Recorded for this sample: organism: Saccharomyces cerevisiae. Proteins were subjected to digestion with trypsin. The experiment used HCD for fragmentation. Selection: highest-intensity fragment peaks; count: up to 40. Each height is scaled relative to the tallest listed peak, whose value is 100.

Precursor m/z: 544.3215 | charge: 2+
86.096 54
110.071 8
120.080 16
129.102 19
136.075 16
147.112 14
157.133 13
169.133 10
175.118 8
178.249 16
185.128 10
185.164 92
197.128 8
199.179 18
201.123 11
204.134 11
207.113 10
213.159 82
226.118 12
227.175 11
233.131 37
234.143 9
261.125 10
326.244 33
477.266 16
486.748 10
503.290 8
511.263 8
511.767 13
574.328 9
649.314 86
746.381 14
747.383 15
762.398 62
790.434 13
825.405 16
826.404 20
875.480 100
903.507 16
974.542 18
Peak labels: y1 +K 147.112 | y2 +G 204.134 | y5 +SSV 477.266 | y7 +GD 649.314 | y8 +L 762.398 | y9 +L 875.480 | y10 +V 974.542 | b2 +LV 213.159 | b3 +L 326.244 | y1-18 129.102 | a2 185.164 | int(LL-28) 199.179 | int(LL) 227.175 | Imm-L/I 86.096
Best hit: LVLLGDSSVGK [0.99]
Chemical formula: C48H86N12O16; Precursor mass error: -0.0 ppm; Bonds covered: 7 of 10; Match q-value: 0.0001; Precursor neutral mass: 1086.628 Da; Stretches of unproven order: G5-D6, S7-V9